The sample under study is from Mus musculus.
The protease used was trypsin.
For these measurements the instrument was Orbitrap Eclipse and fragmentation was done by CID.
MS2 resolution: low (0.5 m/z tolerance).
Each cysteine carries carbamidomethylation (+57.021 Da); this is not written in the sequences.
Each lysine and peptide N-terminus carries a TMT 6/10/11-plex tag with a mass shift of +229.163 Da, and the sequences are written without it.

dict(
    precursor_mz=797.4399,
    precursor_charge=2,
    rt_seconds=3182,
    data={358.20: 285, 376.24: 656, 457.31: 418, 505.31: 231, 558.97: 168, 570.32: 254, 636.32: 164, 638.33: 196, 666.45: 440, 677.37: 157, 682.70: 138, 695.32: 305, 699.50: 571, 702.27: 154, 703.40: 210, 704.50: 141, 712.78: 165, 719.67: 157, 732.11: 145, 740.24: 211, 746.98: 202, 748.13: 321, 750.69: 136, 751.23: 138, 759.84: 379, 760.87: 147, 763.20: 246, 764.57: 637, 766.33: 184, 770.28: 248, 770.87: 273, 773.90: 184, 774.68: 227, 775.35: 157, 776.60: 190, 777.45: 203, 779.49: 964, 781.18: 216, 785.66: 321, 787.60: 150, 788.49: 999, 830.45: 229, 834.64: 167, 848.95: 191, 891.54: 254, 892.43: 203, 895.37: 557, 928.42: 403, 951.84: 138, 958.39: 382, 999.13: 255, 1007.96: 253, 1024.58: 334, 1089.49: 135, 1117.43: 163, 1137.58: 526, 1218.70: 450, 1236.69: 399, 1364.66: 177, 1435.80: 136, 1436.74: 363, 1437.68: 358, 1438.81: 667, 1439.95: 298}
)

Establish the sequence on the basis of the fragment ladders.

The precursor sits at m/z 797.4399 with charge 2+, so the neutral mass is 1592.865 Da.

y ions, from the C-terminus, starting at water plus a proton (19.018):
y1 376.24: +357.22 = K(+229.16)
y2 505.31: +129.07 = E
y3 636.32: +131.01 = M
y4 764.57: +128.25 = Q
y5 895.37: +130.80 = M
y6 1024.58: +129.21 = E
y7 1137.58: +113.00 = L/I
y8 1236.69: +99.11 = V
Subtract the last y ion from the whole peptide (MH+): 357.18 = Q with the terminal +229.16

b series from the N-terminal end, starting value H+ (1.007):
b1 358.20: +357.19 = Q with the terminal +229.16
b2 457.31: +99.11 = V
b3 570.32: +113.01 = L/I
b4 699.50: +129.18 = E
b5 830.45: +130.95 = M
b6 958.39: +127.94 = Q
b7 1089.49: +131.10 = M
b8 1218.70: +129.21 = E
Spacing between the final b ion and MH+ minus water: 357.16 = K(+229.16)

Spectrum assigned to QVLEMQMEK (calc. 1592.867 Da). These steps cannot tell L from I.

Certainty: confident
Assigned peaks: b1 = 358.20 | y1 = 376.24 | b2 = 457.31 | y2 = 505.31 | b3 = 570.32 | y3 = 636.32 | b4 = 699.50 | y4 = 764.57 | precursor-H2O++ = 788.49 | b5 = 830.45 | y5 = 895.37 | b6 = 958.39 | y6 = 1024.58 | b7 = 1089.49 | y7 = 1137.58 | b8 = 1218.70 | y8 = 1236.69